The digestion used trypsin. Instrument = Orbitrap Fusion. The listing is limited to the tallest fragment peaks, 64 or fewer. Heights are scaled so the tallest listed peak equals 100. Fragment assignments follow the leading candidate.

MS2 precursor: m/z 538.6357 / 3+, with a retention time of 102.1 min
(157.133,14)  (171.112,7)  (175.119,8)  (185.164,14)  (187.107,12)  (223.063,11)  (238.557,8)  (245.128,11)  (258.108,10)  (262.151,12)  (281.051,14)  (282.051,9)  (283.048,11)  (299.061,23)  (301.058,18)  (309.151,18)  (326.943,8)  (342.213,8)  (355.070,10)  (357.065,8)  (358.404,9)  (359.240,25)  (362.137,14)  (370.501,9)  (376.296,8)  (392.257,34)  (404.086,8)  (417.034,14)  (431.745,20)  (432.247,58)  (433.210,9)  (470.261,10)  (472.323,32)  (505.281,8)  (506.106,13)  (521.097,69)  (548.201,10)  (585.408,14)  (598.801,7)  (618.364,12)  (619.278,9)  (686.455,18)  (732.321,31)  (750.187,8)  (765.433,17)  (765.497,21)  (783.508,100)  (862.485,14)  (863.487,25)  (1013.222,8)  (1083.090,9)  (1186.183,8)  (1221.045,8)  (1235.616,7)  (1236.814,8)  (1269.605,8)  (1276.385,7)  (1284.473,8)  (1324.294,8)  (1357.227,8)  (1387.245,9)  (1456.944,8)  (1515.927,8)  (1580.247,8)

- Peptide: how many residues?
  The peptide has 15 residues.

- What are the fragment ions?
  y1 at 175.119 | y3 at 359.240 | y4 at 472.323 | y5 at 585.408 | y6 at 686.455 | y7 at 783.508 | y7^2+ at 392.257 | b5 at 470.261 | b7 at 732.321 | y3-NH3 at 342.213 | y7-H2O at 765.497 | a2 at 157.133 | int(AAD) at 258.108 | int(DVM(+15.99)) at 362.137

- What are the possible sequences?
  LAADVM(+15.99)DVPTLIIAR (0.99)

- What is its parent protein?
  isocitrate lyase (CHLRE_06g282800v5, A8J244), residues 201 to 215.

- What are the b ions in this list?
  b5 and b7.